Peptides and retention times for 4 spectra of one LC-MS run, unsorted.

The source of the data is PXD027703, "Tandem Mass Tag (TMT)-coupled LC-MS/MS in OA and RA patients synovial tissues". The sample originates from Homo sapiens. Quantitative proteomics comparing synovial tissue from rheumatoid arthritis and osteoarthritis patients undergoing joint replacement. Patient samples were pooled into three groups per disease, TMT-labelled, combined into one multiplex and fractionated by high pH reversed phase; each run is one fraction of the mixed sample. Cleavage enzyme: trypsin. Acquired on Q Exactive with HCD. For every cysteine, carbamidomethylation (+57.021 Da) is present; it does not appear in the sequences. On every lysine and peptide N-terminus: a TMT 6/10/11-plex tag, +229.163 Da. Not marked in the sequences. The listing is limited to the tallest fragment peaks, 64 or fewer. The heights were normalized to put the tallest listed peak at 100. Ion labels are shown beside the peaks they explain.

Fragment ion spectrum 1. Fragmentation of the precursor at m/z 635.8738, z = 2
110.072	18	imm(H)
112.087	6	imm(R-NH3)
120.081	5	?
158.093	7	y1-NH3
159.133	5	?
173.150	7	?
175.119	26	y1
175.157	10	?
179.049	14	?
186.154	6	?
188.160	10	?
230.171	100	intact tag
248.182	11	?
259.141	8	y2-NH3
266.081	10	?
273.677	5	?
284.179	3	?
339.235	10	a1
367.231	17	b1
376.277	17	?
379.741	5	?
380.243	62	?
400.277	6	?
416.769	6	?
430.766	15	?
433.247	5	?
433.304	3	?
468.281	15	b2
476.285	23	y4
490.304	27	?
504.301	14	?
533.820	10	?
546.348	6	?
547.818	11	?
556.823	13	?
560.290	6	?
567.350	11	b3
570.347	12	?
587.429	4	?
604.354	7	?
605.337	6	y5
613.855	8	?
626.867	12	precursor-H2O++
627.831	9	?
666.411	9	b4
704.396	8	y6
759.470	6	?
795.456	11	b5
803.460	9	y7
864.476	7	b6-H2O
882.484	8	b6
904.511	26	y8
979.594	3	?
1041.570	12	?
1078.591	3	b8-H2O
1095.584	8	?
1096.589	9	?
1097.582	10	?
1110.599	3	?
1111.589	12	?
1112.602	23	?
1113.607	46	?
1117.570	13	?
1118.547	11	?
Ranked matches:
#1 HTVVESLTR, 0.99
Eluted at 19.1 min

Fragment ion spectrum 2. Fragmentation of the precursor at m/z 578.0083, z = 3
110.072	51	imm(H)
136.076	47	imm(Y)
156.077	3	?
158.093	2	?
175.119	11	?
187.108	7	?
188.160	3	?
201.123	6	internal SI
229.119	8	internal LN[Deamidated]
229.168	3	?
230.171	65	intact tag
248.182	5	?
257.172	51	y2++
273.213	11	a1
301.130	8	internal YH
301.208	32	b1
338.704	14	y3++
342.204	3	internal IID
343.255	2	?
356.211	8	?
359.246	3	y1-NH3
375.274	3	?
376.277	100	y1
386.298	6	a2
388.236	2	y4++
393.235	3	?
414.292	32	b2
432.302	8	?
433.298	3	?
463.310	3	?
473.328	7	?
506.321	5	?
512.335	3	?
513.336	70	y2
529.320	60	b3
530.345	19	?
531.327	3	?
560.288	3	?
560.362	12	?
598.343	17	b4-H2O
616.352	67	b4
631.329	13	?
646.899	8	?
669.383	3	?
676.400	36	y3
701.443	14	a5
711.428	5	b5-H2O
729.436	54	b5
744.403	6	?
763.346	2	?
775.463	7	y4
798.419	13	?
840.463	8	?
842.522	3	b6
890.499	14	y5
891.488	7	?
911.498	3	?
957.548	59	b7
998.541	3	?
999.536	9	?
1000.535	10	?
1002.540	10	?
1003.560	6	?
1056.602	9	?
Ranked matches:
#1 ALN[Deamidated]SIIDVYHK, 0.99
Eluted at 36.1 min

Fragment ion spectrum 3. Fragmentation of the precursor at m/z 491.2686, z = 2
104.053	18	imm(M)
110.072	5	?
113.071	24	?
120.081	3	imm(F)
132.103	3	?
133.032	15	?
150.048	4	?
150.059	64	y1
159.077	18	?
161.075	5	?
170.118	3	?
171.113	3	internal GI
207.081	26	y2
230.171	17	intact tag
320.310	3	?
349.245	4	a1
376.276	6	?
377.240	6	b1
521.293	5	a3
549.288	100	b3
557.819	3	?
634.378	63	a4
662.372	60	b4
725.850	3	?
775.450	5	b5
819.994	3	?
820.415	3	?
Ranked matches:
#1 FDGILGM, 0.95
Eluted at 52.3 min

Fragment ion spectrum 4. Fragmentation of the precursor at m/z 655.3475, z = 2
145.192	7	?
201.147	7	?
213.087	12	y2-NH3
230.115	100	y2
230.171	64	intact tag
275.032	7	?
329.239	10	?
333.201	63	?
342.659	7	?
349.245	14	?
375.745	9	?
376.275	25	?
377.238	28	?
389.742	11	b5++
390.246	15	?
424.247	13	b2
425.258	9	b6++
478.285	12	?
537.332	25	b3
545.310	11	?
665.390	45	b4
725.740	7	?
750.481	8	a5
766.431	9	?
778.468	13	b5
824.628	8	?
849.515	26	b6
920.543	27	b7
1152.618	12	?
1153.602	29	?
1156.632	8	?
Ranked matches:
#1 GHLQIAACPN, 0.99
Eluted at 20.6 min